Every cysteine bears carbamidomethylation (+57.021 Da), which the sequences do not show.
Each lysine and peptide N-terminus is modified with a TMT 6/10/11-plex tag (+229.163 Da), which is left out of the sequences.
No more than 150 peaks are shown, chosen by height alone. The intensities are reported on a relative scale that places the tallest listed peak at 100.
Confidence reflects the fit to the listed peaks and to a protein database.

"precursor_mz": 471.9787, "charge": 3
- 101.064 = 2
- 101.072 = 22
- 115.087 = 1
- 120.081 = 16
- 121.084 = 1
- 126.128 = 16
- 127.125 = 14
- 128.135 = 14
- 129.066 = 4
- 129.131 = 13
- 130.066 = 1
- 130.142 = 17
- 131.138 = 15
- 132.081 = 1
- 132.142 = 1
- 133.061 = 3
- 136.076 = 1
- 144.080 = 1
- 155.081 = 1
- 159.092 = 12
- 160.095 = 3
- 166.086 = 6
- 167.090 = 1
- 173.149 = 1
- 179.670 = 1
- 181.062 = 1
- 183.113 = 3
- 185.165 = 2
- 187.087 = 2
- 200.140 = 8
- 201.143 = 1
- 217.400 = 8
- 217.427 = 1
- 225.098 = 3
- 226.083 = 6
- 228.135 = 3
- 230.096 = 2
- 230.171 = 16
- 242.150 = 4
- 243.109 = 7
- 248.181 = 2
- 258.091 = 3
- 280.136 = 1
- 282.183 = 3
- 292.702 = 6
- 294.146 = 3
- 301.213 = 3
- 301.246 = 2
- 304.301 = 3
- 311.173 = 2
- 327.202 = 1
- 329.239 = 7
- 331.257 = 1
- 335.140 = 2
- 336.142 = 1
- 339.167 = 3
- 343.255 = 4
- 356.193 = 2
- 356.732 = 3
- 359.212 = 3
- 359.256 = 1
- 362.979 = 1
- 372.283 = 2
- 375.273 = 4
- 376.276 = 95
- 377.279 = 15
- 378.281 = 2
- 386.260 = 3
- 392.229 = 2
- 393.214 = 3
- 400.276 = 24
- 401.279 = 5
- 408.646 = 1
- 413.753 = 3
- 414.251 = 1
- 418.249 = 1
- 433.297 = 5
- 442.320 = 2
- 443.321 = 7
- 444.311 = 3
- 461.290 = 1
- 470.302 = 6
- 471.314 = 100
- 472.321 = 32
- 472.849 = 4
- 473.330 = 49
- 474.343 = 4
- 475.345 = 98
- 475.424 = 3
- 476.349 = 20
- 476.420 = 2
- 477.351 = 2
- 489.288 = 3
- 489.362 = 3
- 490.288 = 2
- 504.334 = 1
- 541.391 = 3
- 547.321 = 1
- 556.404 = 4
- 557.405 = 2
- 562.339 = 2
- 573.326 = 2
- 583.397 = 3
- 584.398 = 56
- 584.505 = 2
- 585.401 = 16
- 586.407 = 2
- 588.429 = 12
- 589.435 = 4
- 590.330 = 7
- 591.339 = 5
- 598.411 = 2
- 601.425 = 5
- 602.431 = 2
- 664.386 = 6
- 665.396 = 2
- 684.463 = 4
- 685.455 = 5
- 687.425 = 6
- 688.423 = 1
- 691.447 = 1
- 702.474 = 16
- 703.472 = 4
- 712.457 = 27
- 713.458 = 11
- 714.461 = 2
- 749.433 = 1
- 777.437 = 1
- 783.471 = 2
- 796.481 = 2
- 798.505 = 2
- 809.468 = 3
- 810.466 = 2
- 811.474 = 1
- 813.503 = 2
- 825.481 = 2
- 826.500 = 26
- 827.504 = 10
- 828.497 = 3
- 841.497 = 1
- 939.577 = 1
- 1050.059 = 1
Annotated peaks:
- imm Q, 101.07
- reporter ion, 126.13
- reporter ion, 127.13
- reporter ion, 128.14
- reporter ion, 129.13
- reporter ion, 130.14
- reporter ion, 131.14
- reporter ion isotope, 132.14
- int NL-28, 200.14
- int NL-28 isotope, 201.14
- int NL, 228.14
- intact tag, 230.17
- int LQ, 242.15
- int QN, 243.11
- a1, 301.25
- int NLV, 327.20
- b1, 329.24
- int LQN, 356.19
- a2, 372.28
- y1, 376.28
- y1 isotope, 377.28
- y1 2nd isotope, 378.28
- b2, 400.28
- b2 isotope, 401.28
- a3, 443.32
- y2, 475.35
- y2 isotope, 476.35
- y2 2nd isotope, 477.35
- a4, 556.40
- a4 isotope, 557.41
- b4, 584.40
- b4 isotope, 585.40
- b4 2nd isotope, 586.41
- y3, 588.43
- y3 isotope, 589.44
- y4-18, 684.46
- y4, 702.47
- y4 isotope, 703.47
- b5, 712.46
- b5 isotope, 713.46
- b5 2nd isotope, 714.46
- a6, 798.51
- b6-17, 809.47
- b6-17 isotope, 810.47
- b6-17 2nd isotope, 811.47
- y5-17, 813.50
- b6, 826.50
- b6 isotope, 827.50
- b7, 939.58
Shortlist:
#1 VAALQNLVK - 99%
Monoisotopic mass: 1412.9121 Da | Mass error: +1.5 ppm | Intensity explained: 60% | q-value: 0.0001 | Organism: Rattus norvegicus

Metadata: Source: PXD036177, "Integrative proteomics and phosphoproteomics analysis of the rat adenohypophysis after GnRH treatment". Origin (species): Rattus norvegicus. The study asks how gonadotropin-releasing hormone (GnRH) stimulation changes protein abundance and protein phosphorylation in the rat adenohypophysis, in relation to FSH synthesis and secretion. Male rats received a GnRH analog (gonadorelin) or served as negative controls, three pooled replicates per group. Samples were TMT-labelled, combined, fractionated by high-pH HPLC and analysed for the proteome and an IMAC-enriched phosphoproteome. Sample details: material: adenohypophysis; multiplexed conditions: negative control and GnRH (gonadorelin) treated. Digest: trypsin. Mass spectrometer: Q Exactive HF. Fragmentation method: HCD.